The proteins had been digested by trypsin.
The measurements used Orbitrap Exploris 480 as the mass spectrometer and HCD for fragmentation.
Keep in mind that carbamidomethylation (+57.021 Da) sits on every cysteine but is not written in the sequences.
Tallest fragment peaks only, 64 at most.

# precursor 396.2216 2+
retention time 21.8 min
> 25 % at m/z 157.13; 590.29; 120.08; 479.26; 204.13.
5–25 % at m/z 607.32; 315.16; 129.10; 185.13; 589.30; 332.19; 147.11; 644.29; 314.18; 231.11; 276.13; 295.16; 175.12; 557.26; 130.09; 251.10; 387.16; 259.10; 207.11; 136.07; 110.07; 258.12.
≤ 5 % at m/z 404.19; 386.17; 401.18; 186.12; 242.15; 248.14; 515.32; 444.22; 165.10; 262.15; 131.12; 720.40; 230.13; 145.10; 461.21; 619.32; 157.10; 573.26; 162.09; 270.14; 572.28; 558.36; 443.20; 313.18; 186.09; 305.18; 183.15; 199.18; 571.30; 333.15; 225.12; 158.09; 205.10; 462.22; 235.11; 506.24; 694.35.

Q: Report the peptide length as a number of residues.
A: The peptide has 7 residues.

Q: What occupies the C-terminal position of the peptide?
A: Lysine [K].

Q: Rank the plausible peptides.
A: ALQFQGK (99%)

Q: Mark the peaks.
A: 120.08: imm(F), 129.10: y1-H2O+, 130.09: y1-NH3+, 147.11: y1+, 157.13: a2+, 158.09: internal QG-CO, 185.13: b2+, 186.09: internal QG, 186.12: y2-H2O+, 204.13: y2+, 242.15: internal LQ, 248.14: internal QF-CO, 276.13: internal QF, 313.18: b3+, 314.18: y3-H2O+, 315.16: y3-NH3+, 332.19: y3+, 333.15: internal FQG, 404.19: internal QFQ, 479.26: y4+, 590.29: y5-NH3+, 607.32: y5+, 720.40: y6+

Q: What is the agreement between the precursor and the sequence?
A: By calculation the m/z is 396.2241, which means an error of -6.4 ppm.

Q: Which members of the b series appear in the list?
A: b2 and b3.